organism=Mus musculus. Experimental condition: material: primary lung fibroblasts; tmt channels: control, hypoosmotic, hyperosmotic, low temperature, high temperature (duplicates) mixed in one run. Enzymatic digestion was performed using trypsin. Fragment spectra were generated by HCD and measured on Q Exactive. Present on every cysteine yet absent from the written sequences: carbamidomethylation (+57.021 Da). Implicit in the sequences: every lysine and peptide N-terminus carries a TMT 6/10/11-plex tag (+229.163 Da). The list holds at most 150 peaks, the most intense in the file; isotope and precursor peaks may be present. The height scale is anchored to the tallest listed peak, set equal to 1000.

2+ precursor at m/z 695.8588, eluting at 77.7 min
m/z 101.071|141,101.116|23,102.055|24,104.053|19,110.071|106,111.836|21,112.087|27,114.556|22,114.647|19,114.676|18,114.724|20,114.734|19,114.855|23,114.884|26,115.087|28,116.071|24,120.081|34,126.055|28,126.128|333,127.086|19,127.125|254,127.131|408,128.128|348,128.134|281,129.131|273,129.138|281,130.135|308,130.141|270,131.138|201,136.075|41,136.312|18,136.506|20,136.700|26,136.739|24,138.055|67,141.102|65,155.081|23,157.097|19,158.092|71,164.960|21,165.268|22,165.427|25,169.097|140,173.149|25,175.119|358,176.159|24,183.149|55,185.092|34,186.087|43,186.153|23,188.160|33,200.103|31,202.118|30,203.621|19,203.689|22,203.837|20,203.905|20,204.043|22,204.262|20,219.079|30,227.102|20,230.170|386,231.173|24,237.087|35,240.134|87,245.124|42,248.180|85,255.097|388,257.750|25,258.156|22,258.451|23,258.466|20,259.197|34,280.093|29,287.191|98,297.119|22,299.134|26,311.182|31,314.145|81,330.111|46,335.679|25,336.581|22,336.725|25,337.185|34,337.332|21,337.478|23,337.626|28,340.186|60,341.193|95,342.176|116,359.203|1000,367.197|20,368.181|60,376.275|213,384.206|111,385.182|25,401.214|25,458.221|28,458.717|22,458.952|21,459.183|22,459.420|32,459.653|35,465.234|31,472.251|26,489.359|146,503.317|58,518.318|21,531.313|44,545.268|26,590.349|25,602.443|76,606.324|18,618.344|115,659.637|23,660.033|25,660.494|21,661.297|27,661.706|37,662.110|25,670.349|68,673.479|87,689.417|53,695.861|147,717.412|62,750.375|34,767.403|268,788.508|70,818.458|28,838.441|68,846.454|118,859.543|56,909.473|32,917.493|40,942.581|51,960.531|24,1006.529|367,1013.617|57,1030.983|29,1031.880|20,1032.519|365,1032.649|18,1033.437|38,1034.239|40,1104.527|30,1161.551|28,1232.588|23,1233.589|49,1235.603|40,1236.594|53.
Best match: GPFSVEADPSR
Estimated confidence: almost certain
Next best: none found
Mass error: -4.4 ppm
Share of listed intensity explained: 55%
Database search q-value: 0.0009
Protein: Beta-1,3-N-acetylglucosaminyltransferase lunatic fringe (Lfng, O09010)
Peak assignments: 102.055 Imm-E, 112.087 Imm-R-NH3, 120.081 Imm-F, 126.128 tag reporter, 127.125 tag reporter, 127.131 tag reporter, 128.128 tag reporter, 128.134 tag reporter, 129.131 tag reporter, 129.138 tag reporter, 130.135 tag reporter, 130.141 tag reporter, 131.138 tag reporter, 158.092 y1-NH3, 175.119 y1, 230.170 tag ion, 231.173 tag ion 13C, 245.124 y2-NH3, 259.197 a1, 287.191 b1, 341.193 y3-H2O, 342.176 y3-NH3, 359.203 y3, 503.317 a3, 531.313 b3, 545.268 y5, 590.349 a4, 618.344 b4, 689.417 a5, 695.861 precursor^2, 717.412 b5, 818.458 a6, 846.454 b6, 917.493 b7, 1032.519 b8, 1104.527 y10